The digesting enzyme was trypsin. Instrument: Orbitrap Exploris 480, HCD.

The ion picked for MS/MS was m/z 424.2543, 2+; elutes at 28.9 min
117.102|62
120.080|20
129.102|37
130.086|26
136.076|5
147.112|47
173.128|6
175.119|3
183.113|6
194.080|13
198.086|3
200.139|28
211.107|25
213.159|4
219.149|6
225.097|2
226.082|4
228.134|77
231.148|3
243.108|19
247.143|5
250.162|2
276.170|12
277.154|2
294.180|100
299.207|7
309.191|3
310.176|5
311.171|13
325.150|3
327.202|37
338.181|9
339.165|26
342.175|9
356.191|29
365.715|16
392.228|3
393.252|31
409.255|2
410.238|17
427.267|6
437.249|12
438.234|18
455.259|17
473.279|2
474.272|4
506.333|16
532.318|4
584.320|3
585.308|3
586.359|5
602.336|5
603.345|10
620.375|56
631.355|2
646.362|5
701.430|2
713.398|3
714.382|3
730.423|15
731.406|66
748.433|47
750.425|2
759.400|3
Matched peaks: 120.080 -> immonium F | 129.102 -> y1-H2O | 130.086 -> y1-NH3 | 147.112 -> y1 | 200.139 -> a2 | 211.107 -> b2-NH3 | 213.159 -> int. LV | 219.149 -> int. VF-CO | 228.134 -> b2 | 243.108 -> int. QN | 247.143 -> int. VF | 276.170 -> y2-H2O | 277.154 -> y2-NH3 | 294.180 -> y2 | 325.150 -> b3-NH3 | 327.202 -> int. NLV | 342.175 -> b3 | 356.191 -> int. QNL | 393.252 -> y3 | 427.267 -> a4 | 437.249 -> b4-H2O | 438.234 -> b4-NH3 | 455.259 -> b4 | 474.272 -> int. NLVF | 506.333 -> y4 | 603.345 -> y5-NH3 | 620.375 -> y5 | 731.406 -> y6-NH3 | 748.433 -> y6
Possible peptides: {"VQNLVFK": 0.99}
Mods: none; Elemental formula: C40H66N10O10; Matched intensity: 74%; Bond coverage: 6 of 6; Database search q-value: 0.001; Observed mass: 846.494 Da; Order not shown by the fragments: none